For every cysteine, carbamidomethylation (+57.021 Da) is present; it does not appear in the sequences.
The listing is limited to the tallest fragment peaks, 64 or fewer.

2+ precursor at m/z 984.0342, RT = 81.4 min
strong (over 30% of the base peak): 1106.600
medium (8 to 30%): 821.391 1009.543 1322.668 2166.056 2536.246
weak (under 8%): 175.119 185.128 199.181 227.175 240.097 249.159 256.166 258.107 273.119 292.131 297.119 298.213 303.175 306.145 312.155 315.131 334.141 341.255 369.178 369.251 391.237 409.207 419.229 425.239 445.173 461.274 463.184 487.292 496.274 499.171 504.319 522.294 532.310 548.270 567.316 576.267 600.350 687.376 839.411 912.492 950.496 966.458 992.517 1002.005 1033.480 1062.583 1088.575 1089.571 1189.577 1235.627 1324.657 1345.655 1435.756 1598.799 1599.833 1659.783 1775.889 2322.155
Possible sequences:
* LLAAYLSEPPPQSPTVAGR: 99%
Mods: none | Elemental formula: C89H143N23O27 | Calculated mass: 1966.0524 Da | Cleavages seen: 13 of 18 | Protein match: 15-hydroxyprostaglandin dehydrogenase (g.22184, A0A1B6EI92) | Position in protein: 190-208 | Measured neutral mass: 1966.054 Da | Order not shown by the fragments: P11-Q12, P14-V16, A17-G18
Peak labels: [(175.119, "y1 +R"), (303.175, "y3 +AG"), (600.350, "y6 +PTV"), (687.376, "y7 +S"), (912.492, "y9 +PQ"), (1009.543, "y10 +P"), (1106.600, "y11 +P"), (1235.627, "y12 +E"), (1322.668, "y13 +S"), (1435.756, "y14 +L"), (1598.799, "y15 +Y"), (227.175, "b2 +LL"), (298.213, "b3 +A"), (369.251, "b4 +A"), (532.310, "b5 +Y"), (992.517, "y10-17"), (496.274, "y10-18^2"), (1088.575, "y11-18"), (1089.571, "y11-17"), (1775.889, "b18-17"), (199.181, "a2"), (341.255, "a4"), (504.319, "a5"), (185.128, "internal-LA"), (256.166, "internal-LAA"), (306.145, "internal-AAY"), (419.229, "internal-LAAY")]

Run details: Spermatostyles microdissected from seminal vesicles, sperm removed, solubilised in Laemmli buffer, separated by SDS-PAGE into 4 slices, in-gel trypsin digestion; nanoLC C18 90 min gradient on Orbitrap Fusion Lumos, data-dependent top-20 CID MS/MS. Digestion enzyme: trypsin. The instrument used was Orbitrap Fusion Lumos.